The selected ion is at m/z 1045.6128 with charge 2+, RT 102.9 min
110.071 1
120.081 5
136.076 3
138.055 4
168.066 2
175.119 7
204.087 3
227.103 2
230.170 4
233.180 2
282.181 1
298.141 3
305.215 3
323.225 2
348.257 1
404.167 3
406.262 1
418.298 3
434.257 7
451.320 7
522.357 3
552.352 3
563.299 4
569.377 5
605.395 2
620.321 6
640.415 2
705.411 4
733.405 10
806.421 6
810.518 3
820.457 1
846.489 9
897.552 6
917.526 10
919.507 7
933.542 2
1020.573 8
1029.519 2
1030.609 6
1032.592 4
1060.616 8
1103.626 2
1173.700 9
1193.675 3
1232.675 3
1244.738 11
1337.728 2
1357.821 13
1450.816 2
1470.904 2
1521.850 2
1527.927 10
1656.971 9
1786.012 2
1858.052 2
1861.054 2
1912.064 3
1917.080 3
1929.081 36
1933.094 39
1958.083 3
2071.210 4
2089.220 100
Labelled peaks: 175.119 y1; 569.377 y5; 640.415 y6; 810.518 y8; 897.552 y9; 1060.616 y10; 1173.700 y11; 1244.738 y12; 1357.821 y13; 1470.904 y14; 1527.927 y15; 1656.971 y16; 434.257 b1; 563.299 b2; 620.321 b3; 733.405 b4; 846.489 b5; 917.526 b6; 1030.609 b7; 1193.675 b8; 1337.728 b10; 1450.816 b11; 1521.850 b12; 552.352 y5-NH3; 406.262 a1; 705.411 a4; 282.181 internal IAP; 136.076 imm. Y; 305.215 cleaved tag
Assignment: [TMTpro]-EEGILALYSGIAPALLR (prob. 99%)
Molecular formula: C90[13C]7H161N21[15N]2O27 | Theoretical neutral mass: 2089.2108 Da | Matched intensity: 37% | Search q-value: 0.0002 | Protein match: Solute carrier family 25 member 14 (Slc25a14, A0A8I6A296) | Residues: 116-132 | Taxon: Rattus norvegicus | Precursor neutral mass: 2089.211 Da

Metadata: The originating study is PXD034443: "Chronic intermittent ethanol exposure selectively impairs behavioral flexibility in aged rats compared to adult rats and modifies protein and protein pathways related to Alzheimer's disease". The sample analysed here came from Rattus norvegicus. Enzyme: trypsin. Spectrometer: Q Exactive HF.